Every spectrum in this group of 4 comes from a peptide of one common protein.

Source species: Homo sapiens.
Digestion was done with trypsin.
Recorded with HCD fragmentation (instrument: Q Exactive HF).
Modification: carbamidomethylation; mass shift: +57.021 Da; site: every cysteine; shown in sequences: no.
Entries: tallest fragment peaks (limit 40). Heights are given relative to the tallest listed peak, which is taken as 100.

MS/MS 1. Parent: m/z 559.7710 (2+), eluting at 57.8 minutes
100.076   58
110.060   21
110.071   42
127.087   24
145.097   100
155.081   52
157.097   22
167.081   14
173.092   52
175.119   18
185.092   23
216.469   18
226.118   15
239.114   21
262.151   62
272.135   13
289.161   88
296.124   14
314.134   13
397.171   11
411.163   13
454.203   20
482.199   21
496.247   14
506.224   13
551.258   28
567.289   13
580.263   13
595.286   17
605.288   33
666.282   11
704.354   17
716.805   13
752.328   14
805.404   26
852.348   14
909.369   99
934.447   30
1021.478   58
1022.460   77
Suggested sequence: PSETVVEDSR
Chance of being right: 0.99
Identified fragments:
100.076   58 <unassigned>
110.060   21 <unassigned>
110.071   42 <unassigned>
127.087   24 <unassigned>
145.097   100 <unassigned>
155.081   52 <unassigned>
157.097   22 <a2>
167.081   14 <b2-H2O>
173.092   52 <unassigned>
175.119   18 <y1>
185.092   23 <b2>
216.469   18 <unassigned>
226.118   15 <unassigned>
239.114   21 <unassigned>
262.151   62 <y2>
272.135   13 <unassigned>
289.161   88 <unassigned>
296.124   14 <b3-H2O>
314.134   13 <b3>
397.171   11 <b4-H2O>
411.163   13 <unassigned>
454.203   20 <unassigned>
482.199   21 <unassigned>
496.247   14 <unassigned>
506.224   13 <y4>
551.258   28 <parent-NH3++>
567.289   13 <unassigned>
580.263   13 <unassigned>
595.286   17 <unassigned>
605.288   33 <y5>
666.282   11 <unassigned>
704.354   17 <y6>
716.805   13 <unassigned>
752.328   14 <unassigned>
805.404   26 <y7>
852.348   14 <unassigned>
909.369   99 <unassigned>
934.447   30 <y8>
1021.478   58 <y9>
1022.460   77 <unassigned>

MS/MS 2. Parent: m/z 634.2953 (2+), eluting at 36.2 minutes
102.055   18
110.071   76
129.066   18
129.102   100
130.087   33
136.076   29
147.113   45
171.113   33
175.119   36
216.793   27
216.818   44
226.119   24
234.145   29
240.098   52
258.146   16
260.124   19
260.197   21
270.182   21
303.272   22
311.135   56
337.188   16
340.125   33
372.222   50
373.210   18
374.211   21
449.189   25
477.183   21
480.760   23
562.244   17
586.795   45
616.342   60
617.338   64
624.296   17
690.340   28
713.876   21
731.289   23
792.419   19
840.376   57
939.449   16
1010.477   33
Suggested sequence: EQAVTDSAMTSK
Chance of being right: 0.99
Identified fragments:
102.055   18 <a1>
110.071   76 <unassigned>
129.066   18 <unassigned>
129.102   100 <y1-H2O>
130.087   33 <y1-NH3>
136.076   29 <unassigned>
147.113   45 <y1>
171.113   33 <unassigned>
175.119   36 <unassigned>
216.793   27 <unassigned>
216.818   44 <unassigned>
226.119   24 <unassigned>
234.145   29 <y2>
240.098   52 <b2-H2O>
258.146   16 <unassigned>
260.124   19 <unassigned>
260.197   21 <unassigned>
270.182   21 <unassigned>
303.272   22 <unassigned>
311.135   56 <b3-H2O>
337.188   16 <unassigned>
340.125   33 <unassigned>
372.222   50 <unassigned>
373.210   18 <unassigned>
374.211   21 <unassigned>
449.189   25 <unassigned>
477.183   21 <unassigned>
480.760   23 <unassigned>
562.244   17 <unassigned>
586.795   45 <unassigned>
616.342   60 <unassigned>
617.338   64 <unassigned>
624.296   17 <y6>
690.340   28 <unassigned>
713.876   21 <unassigned>
731.289   23 <unassigned>
792.419   19 <unassigned>
840.376   57 <y8>
939.449   16 <y9>
1010.477   33 <y10>

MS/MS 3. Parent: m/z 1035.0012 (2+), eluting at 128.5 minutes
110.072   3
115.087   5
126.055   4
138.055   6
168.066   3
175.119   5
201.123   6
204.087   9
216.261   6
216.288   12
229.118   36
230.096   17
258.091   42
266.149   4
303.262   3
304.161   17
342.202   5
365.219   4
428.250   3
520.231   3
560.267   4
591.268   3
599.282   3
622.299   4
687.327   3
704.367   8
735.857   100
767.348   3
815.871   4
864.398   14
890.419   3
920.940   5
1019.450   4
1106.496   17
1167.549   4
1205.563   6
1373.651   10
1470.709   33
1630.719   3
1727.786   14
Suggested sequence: VEIPCPPAVSEADLATDER
Chance of being right: 0.99
Identified fragments:
110.072   3 <unassigned>
115.087   5 <unassigned>
126.055   4 <unassigned>
138.055   6 <unassigned>
168.066   3 <unassigned>
175.119   5 <y1>
201.123   6 <a2>
204.087   9 <unassigned>
216.261   6 <unassigned>
216.288   12 <unassigned>
229.118   36 <b2>
230.096   17 <int PC-CO>
258.091   42 <int PC>
266.149   4 <int PPA>
303.262   3 <unassigned>
304.161   17 <y2>
342.202   5 <b3>
365.219   4 <int PPAV>
428.250   3 <unassigned>
520.231   3 <y4>
560.267   4 <unassigned>
591.268   3 <y5>
599.282   3 <b5>
622.299   4 <int PCPPAV>
687.327   3 <y13++>
704.367   8 <unassigned>
735.857   100 <y14++>
767.348   3 <unassigned>
815.871   4 <y15++>
864.398   14 <y16++>
890.419   3 <y8>
920.940   5 <y17++>
1019.450   4 <unassigned>
1106.496   17 <y10>
1167.549   4 <unassigned>
1205.563   6 <y11>
1373.651   10 <y13>
1470.709   33 <y14>
1630.719   3 <unassigned>
1727.786   14 <y16>

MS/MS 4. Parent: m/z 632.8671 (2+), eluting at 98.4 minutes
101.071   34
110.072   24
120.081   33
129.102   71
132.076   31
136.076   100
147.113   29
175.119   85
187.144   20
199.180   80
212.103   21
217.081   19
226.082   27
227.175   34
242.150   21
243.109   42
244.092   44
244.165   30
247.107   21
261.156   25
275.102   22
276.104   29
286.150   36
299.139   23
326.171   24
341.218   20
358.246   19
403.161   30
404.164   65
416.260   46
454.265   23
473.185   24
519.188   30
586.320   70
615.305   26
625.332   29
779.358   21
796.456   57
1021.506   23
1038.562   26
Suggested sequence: LINQPLPDLKN
Chance of being right: 0.99
Identified fragments:
101.071   34 <immonium Q>
110.072   24 <unassigned>
120.081   33 <unassigned>
129.102   71 <unassigned>
132.076   31 <unassigned>
136.076   100 <unassigned>
147.113   29 <unassigned>
175.119   85 <unassigned>
187.144   20 <unassigned>
199.180   80 <a2>
212.103   21 <unassigned>
217.081   19 <unassigned>
226.082   27 <unassigned>
227.175   34 <b2>
242.150   21 <unassigned>
243.109   42 <unassigned>
244.092   44 <unassigned>
244.165   30 <unassigned>
247.107   21 <unassigned>
261.156   25 <y2>
275.102   22 <unassigned>
276.104   29 <unassigned>
286.150   36 <unassigned>
299.139   23 <unassigned>
326.171   24 <int LPD>
341.218   20 <b3>
358.246   19 <unassigned>
403.161   30 <unassigned>
404.164   65 <unassigned>
416.260   46 <unassigned>
454.265   23 <int PDLK>
473.185   24 <unassigned>
519.188   30 <unassigned>
586.320   70 <y5>
615.305   26 <unassigned>
625.332   29 <unassigned>
779.358   21 <unassigned>
796.456   57 <y7>
1021.506   23 <unassigned>
1038.562   26 <y9>

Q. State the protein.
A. Microtubule-associated protein 2 (MAP2, P11137).